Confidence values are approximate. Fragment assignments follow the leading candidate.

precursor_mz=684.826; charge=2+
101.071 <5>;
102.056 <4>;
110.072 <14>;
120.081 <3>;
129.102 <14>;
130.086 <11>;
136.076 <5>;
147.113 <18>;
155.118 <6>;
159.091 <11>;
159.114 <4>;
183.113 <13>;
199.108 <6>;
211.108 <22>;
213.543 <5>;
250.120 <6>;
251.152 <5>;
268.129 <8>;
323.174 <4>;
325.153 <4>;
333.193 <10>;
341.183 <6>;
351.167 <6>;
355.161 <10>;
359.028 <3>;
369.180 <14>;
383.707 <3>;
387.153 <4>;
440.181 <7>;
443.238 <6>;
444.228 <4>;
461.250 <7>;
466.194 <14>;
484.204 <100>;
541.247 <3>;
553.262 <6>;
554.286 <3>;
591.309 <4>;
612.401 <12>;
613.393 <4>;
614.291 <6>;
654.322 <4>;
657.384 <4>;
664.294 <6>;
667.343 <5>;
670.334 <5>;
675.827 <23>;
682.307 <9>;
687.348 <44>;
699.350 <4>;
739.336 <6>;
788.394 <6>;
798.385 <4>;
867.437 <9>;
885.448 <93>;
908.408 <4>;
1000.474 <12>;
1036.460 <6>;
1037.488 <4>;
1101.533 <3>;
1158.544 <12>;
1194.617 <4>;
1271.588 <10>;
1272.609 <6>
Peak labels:
y6 788.39
y7 885.45
y10 1158.54
b2 211.11
b3 268.13
b4 355.16
b5 484.20
y7-H2O 867.44
b3-H2O 250.12
b5-H2O 466.19
a2 183.11
prec-H2O++ 675.83
E immonium 102.06
Y immonium 136.08
Candidates, best first: {"VE[Dehydrated]GSEPSVTYYR": "low, 40%", "something unlisted": "low, 60%"}

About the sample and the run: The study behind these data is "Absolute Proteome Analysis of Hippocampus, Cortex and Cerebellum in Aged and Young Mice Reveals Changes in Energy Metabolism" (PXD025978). The sample was sourced from Mus musculus. Sample conditions: strain: C57BL/10J; extract: SDS lysate, MED FASP LysC and trypsin digest. The enzyme used for digestion was trypsin. Acquisition: HCD on Q Exactive HF.